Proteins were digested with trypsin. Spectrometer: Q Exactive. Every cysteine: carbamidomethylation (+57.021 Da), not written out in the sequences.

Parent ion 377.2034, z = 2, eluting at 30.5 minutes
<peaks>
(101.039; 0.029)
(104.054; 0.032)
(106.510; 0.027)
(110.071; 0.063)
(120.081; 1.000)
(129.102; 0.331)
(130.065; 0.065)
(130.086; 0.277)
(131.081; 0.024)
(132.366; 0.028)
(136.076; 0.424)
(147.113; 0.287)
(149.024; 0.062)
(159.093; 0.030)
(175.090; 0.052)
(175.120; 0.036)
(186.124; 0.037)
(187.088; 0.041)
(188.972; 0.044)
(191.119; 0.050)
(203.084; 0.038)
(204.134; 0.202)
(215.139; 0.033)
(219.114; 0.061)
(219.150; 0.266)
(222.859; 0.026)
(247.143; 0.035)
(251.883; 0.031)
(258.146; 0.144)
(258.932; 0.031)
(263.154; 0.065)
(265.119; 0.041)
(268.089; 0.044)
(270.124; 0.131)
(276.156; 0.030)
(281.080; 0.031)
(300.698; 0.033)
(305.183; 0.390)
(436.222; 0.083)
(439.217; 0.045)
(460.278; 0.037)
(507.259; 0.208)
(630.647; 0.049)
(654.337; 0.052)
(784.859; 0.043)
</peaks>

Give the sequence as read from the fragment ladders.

The uncharged mass of the precursor at m/z 377.2034 (2+) is 752.392 Da.

y ions in order from the C-terminus, measured from water plus a proton (19.018):
y1 147.113: +128.095 = K
y2 204.134: +57.021 = G
y3 305.183: +101.049 = T
y4 436.222: +131.039 = M
y5 507.259: +71.037 = A
y6 654.337: +147.078 = F
Last y ion to MH+: 99.06 = V

VFAMTGK matches; calculated mass 752.389 Da.

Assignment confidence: confident
Peak labels: y1 (147.113); y2 (204.134); y3 (305.183); y4 (436.222); y5 (507.259); y6 (654.337); b2 (247.143); y1-H2O (129.102); y1-NH3 (130.086); y2-H2O (186.124); a2 (219.150); int(AM-CO) (175.090); int(FA-CO) (191.119); int(AM) (203.084); int(FA) (219.114); Imm-M (104.054); Imm-F (120.081)